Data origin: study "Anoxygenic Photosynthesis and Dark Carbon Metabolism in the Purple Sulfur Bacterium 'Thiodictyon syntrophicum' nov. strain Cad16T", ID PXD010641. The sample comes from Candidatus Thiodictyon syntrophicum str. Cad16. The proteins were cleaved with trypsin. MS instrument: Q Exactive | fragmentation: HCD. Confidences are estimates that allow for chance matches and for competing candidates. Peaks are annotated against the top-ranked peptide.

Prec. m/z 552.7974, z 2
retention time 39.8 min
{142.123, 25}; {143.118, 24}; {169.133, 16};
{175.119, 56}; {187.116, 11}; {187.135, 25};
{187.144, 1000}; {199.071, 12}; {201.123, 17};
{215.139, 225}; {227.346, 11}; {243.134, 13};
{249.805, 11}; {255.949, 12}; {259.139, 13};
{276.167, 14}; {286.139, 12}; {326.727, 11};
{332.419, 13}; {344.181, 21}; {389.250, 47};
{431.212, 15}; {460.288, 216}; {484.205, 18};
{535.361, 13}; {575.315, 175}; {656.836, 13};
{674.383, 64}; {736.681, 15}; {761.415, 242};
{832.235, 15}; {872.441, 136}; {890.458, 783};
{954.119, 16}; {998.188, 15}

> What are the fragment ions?
| m/z | ion |
|---|---|
| 175.12 | y1 |
| 187.14 | a2 |
| 215.14 | b2 |
| 243.13 | internal-IE |
| 259.14 | y2-NH3 |
| 276.17 | y2 |
| 286.14 | internal-VDA |
| 344.18 | b3 |
| 389.25 | y3 |
| 431.21 | b4 |
| 460.29 | y4 |
| 575.32 | y5 |
| 674.38 | y6 |
| 761.42 | y7 |
| 872.44 | y8-H2O |
| 890.46 | y8 |

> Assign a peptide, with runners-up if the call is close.
TIESVDAITR [firm, 99%]